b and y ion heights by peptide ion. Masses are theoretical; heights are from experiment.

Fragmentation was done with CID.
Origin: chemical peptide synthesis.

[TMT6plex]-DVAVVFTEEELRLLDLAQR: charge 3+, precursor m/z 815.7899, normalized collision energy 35
345.197 <3> (b1)
444.266 <2> (b2)
487.299 <35> (y4)
515.303 <3> (b3)
549.343 <7> (y9++)
602.326 <2> (y5)
614.371 <9> (b4)
678.386 <6> (y11++)
713.440 <6> (b5)
715.410 <2> (y6)
828.494 <3> (y7)
860.508 <3> (b6)
865.980 <2> (b13++)
866.965 <1> (y14++)
916.499 <2> (y15++)
922.522 <2> (b14++)
961.556 <1> (b7)
966.033 <2> (y16++)
980.035 <100> (b15++)
1001.552 <4> (y17++)
1036.578 <4> (b16++)
1051.086 <5> (y18++)
1072.096 <5> (b17++)
1090.598 <2> (b8)
1136.125 <6> (b18++)
1219.641 <2> (b9)
1348.683 <2> (b10)

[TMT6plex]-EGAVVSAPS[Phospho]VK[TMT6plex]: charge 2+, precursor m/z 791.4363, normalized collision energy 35
359.213 <20> (b1)
376.276 <88> (y1)
416.234 <19> (b2)
449.236 <2> (y6++)
475.344 <91> (y2)
487.271 <34> (b3)
548.304 <3> (y8++)
583.823 <4> (y9++)
586.340 <66> (b4)
612.334 <3> (y10++)
642.343 <68> (y3)
685.408 <62> (b5)
739.395 <53> (y4)
772.440 <48> (b6)
810.432 <6> (y5)
843.477 <100> (b7)
897.464 <29> (y6)
940.530 <8> (b8)
996.533 <12> (y7)
1095.601 <5> (y8)
1107.528 <4> (b9)
1166.638 <3> (y9)
1206.597 <27> (b10)
1223.660 <10> (y10)

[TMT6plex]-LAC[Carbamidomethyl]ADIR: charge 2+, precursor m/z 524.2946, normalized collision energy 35
175.119 <6> (y1)
288.203 <90> (y2)
343.254 <3> (b1)
414.291 <2> (b2)
574.322 <2> (b3)
645.359 <2> (b4)
705.335 <2> (y6)
760.386 <100> (b5)
873.470 <2> (b6)

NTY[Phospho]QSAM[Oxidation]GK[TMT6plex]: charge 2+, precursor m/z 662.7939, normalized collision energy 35
216.098 <17> (b2)
369.704 <2> (y5++)
376.276 <18> (y1)
433.297 <100> (y2)
459.128 <23> (b3)
555.249 <35> (y7++)
580.333 <64> (y3)
587.186 <42> (b4)
605.772 <33> (y8++)
651.370 <37> (y4)
674.218 <10> (b5)
738.402 <78> (y5)
745.255 <14> (b6)
866.460 <49> (y6)
892.291 <25> (b7)
949.312 <4> (b8)
1109.490 <12> (y7)

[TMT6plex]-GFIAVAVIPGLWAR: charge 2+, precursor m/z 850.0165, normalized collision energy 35
287.192 <15> (b1)
406.742 <27> (y7++)
432.235 <4> (y3)
434.260 <53> (b2)
456.277 <4> (y8++)
491.795 <4> (y9++)
547.344 <56> (b3)
602.341 <11> (y5)
618.381 <96> (b4)
699.394 <95> (y6)
717.450 <67> (b5)
788.487 <82> (b6)
812.478 <45> (y7)
887.555 <85> (b7)
911.546 <51> (y8)
982.583 <100> (y9)
1000.639 <73> (b8)
1081.652 <58> (y10)
1097.692 <4> (b9)
1152.689 <93> (y11)
1154.714 <5> (b10)
1265.773 <31> (y12)
1267.798 <4> (b11)
1412.841 <9> (y13)
1524.914 <5> (b13)

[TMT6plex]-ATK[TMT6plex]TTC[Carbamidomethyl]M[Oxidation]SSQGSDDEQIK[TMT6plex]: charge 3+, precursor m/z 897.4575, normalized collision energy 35
376.276 <11> (y1)
489.360 <4> (y2)
561.323 <4> (b6++)
617.418 <6> (y3)
624.817 <6> (y9++)
678.357 <4> (b8++)
711.849 <4> (y11++)
721.873 <4> (b9++)
746.461 <13> (y4)
759.513 <2> (b3)
785.902 <11> (b10++)
814.413 <21> (b11++)
857.929 <17> (b12++)
860.561 <6> (b4)
861.488 <96> (y5)
865.382 <100> (y13++)
915.906 <11> (y14++)
966.430 <2> (y15++)
972.956 <15> (b14++)
976.515 <4> (y6)
1037.477 <6> (b15++)
1063.547 <2> (y7)
1101.506 <4> (b16++)
1120.568 <11> (y8)
1121.639 <6> (b6)
1145.059 <4> (y16++)
1158.048 <6> (b17++)
1195.583 <2> (y17++)
1248.627 <2> (y9)
1268.674 <6> (b7)
1335.659 <2> (y10)

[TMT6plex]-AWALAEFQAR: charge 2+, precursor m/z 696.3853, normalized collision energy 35
246.156 <3> (y2)
301.207 <46> (b1)
374.215 <3> (y3)
487.287 <51> (b2)
521.283 <87> (y4)
558.324 <56> (b3)
650.326 <15> (y5)
671.408 <57> (b4)
721.363 <37> (y6)
742.445 <44> (b5)
834.447 <40> (y7)
871.488 <100> (b6)
905.484 <55> (y8)
1018.556 <18> (b7)
1091.563 <59> (y9)
1146.615 <14> (b8)
1217.652 <11> (b9)

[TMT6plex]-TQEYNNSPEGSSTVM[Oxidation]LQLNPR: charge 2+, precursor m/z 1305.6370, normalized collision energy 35
588.319 <43> (b3)
627.357 <14> (y5)
740.441 <14> (y6)
751.382 <29> (b4)
865.425 <43> (b5)
887.477 <14> (y7)
979.468 <71> (b6)
1066.500 <100> (b7)
1261.657 <14> (y11)
1292.596 <14> (b9)
1318.678 <29> (y12)
1436.649 <14> (b11)
1544.774 <57> (y14)
1631.806 <14> (y15)
1723.797 <29> (b14)

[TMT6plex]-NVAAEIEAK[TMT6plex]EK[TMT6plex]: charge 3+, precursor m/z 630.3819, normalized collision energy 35
188.642 <1> (y1++)
344.213 <18> (b1)
376.276 <25> (y1)
431.792 <14> (y3++)
443.282 <25> (b2)
467.310 <100> (y4++)
505.318 <14> (y2)
514.319 <13> (b3)
531.832 <14> (y5++)
585.356 <14> (b4)
588.374 <60> (y6++)
652.895 <12> (y7++)
688.414 <23> (y8++)
692.914 <24> (b9++)
714.398 <32> (b5)
723.932 <43> (y9++)
757.435 <35> (b10++)
773.466 <32> (y10++)
827.482 <8> (b6)
862.576 <6> (y3)
933.613 <5> (y4)
956.525 <29> (b7)
1027.562 <5> (b8)
1062.656 <4> (y5)
1304.783 <2> (y7)
1375.820 <1> (y8)

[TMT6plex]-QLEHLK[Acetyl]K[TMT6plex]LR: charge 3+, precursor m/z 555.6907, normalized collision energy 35
175.119 <6> (y1)
288.203 <3> (y2)
323.234 <1> (y3++)
358.229 <11> (b1)
369.211 <18> (b4++)
408.287 <6> (y4++)
425.753 <5> (b5++)
464.829 <13> (y5++)
471.313 <14> (b2)
510.806 <10> (b6++)
533.358 <100> (y6++)
597.880 <11> (y7++)
600.355 <46> (b3)
645.461 <16> (y3)
654.422 <34> (y8++)
689.435 <28> (b7++)
737.414 <17> (b4)
745.977 <40> (b8++)
815.566 <7> (y4)
850.498 <3> (b5)
928.651 <3> (y5)
1020.604 <3> (b6)
1065.709 <2> (y6)